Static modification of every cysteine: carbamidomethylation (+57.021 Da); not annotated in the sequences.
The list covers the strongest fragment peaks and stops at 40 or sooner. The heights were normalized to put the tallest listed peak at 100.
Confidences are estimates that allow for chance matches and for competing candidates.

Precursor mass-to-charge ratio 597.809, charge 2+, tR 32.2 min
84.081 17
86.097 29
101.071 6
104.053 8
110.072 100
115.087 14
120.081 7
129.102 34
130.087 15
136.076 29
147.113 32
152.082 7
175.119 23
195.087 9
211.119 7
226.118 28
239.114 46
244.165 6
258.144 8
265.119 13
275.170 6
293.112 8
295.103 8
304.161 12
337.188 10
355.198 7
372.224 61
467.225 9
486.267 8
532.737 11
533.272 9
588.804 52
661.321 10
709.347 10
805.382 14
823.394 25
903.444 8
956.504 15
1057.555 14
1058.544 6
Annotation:
  147.113 y1+ +K
  275.170 y2+ +Q
  372.224 y3+ +P
  486.267 y4+ +N
  956.504 y8+
  1057.555 y9+ +T
  239.114 b2+ +HT
  467.225 b4+ +LD
  709.347 b6+ +EL
  823.394 b7+ +N
  129.102 y1-H2O+
  130.087 y1-NH3+
  258.144 y2-NH3+
  355.198 y3-NH3+
  805.382 b7-H2O+
  211.119 a2+
  588.804 precursor-H2O++
  226.118 internal PQ
  84.081 imm. K-NH3
  86.097 imm. L/I
  101.071 imm. Q
  110.072 imm. H
Peptide: HTLDELNPQK, probability 99%
PTMs: none

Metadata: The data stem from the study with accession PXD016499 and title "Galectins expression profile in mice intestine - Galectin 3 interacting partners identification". Source species: Mus musculus. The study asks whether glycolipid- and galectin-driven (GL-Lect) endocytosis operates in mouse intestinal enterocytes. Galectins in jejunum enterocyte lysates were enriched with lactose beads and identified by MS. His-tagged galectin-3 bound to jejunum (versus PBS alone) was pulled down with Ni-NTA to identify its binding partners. Sample conditions: strain: C57BL/6; material: jejunum enterocytes. Cleavage enzyme: trypsin. Fragmentation = HCD.